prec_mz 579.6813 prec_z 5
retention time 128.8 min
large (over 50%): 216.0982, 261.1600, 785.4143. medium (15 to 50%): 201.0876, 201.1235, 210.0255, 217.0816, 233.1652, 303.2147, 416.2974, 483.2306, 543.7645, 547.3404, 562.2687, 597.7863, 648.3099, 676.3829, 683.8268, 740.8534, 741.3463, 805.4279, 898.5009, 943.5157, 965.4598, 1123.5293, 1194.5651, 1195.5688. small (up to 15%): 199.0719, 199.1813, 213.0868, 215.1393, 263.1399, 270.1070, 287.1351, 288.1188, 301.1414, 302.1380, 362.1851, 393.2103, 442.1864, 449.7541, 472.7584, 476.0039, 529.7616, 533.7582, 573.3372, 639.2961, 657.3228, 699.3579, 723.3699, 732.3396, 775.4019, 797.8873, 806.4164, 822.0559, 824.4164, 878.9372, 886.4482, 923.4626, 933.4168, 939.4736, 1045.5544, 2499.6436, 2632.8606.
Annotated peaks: 199.0719 = b2-NH3+, 201.0876 = internal AE, 216.0982 = b2+, 270.1070 = b3-NH3+, 287.1351 = b3+, 288.1188 = internal ETG, 302.1380 = internal AET, 303.2147 = y2+, 416.2974 = y3+, 483.2306 = y7++, 533.7582 = y8++, 547.3404 = y4+, 562.2687 = y9++, 597.7863 = y10++, 639.2961 = y11-H2O++, 648.3099 = y11++, 676.3829 = y5+, 683.8268 = y12++, 732.3396 = y13-NH3++, 740.8534 = y13++, 805.4279 = y6+, 878.9372 = y15++, 886.4482 = b17++, 965.4598 = y7+, 1123.5293 = y9+, 1194.5651 = y10+, 1195.5688 = y10+ M+1
Hits:
#1 SQAETGEIKGHYLNATAGTC[Carbamidomethyl]EEMIKR - weak
#2 SQAETGEIKGHYLNATAGTC[Carbamidomethyl]EEMLKR - weak
The sequence fits with Ile and with Leu.
Neutral mass: 2893.370 Da

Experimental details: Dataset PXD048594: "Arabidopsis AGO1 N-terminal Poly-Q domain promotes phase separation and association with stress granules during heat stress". Derived from Arabidopsis thaliana. Experimental condition: material: seedlings, GFP immunoprecipitate. Peptides were produced with trypsin as the protease. For these measurements the instrument was Q Exactive Plus.